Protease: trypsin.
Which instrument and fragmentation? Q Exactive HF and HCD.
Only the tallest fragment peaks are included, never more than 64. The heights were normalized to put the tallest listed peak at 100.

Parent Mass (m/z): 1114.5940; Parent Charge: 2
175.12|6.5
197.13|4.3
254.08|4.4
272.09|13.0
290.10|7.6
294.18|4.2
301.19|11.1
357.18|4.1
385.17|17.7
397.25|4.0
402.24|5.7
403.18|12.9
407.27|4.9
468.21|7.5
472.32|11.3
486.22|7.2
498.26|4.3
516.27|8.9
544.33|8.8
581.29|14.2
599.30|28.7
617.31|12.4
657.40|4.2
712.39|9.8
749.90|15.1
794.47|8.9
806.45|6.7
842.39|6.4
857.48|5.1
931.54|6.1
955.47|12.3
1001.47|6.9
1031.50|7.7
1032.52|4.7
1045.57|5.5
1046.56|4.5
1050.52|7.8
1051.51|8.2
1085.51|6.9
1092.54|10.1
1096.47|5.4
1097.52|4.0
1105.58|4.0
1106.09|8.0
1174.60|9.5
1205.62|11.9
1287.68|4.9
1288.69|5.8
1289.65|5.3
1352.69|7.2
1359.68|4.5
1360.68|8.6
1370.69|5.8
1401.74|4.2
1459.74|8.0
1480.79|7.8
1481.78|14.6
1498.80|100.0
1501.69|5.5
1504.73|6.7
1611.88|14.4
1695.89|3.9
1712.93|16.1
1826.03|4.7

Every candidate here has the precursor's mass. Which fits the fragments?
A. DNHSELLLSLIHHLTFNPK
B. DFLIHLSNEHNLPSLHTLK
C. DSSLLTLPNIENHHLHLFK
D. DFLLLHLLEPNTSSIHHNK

Result: C, DSSLLTLPNIENHHLHLFK.

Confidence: 99%
Peak identities:
mz,ion
1498.80,y12
599.30,b6-H2O
385.17,b4-H2O
1712.93,y14
749.90,y12²⁺
1481.78,y12-NH3
1611.88,y13
272.09,b3-H2O
403.18,b4
617.31,b6
712.39,b7-H2O
1174.60,y9
794.47,y6
516.27,b5
544.33,y4
1106.09,p-NH3²⁺
1480.79,y12-H2O
290.10,b3
806.45,y13²⁺
931.54,y7
1288.69,y10 13C
1045.57,y8
1287.68,y10
407.27,y3
1826.03,y15
498.26,b5-H2O
1401.74,y11
294.18,y2
657.40,y5
357.18,NIE internal
1695.89,y14-NH3